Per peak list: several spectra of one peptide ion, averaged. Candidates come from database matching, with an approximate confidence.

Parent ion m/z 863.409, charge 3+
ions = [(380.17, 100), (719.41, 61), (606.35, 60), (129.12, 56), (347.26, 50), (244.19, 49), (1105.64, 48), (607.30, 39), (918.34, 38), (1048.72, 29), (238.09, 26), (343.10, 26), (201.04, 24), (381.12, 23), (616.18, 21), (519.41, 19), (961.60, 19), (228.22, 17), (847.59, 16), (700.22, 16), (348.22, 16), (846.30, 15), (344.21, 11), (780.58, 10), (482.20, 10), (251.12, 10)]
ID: TYDLNFKEENNDGSNKISGDSLK
ID confidence: 99%
Modifications: none | Molecular formula: C109H170N30O43 | Bonds covered: 9 of 22 | Source protein: Enolase 1 (ENO1, P26301) | Order not shown by the fragments: T1-D3, L4-F6, K7-D12, G13-S14, G19-D20, S21-K23
Peak assignments: 347.26 y3 | 519.41 y5 | 606.35 y6 | 719.41 y7 | 847.59 y8 | 961.60 y9 | 1105.64 y11 | 918.34 y17^2 | 380.17 b3 | 129.12 y1-18 | 780.58 y15-18^2 | 1048.72 y19^2 or y10 | 381.12 b3 isotope

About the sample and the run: Organism(s): Zea mays. Fragmentation type: HCD. Fragment masses are of low resolution, good to about 0.5 m/z.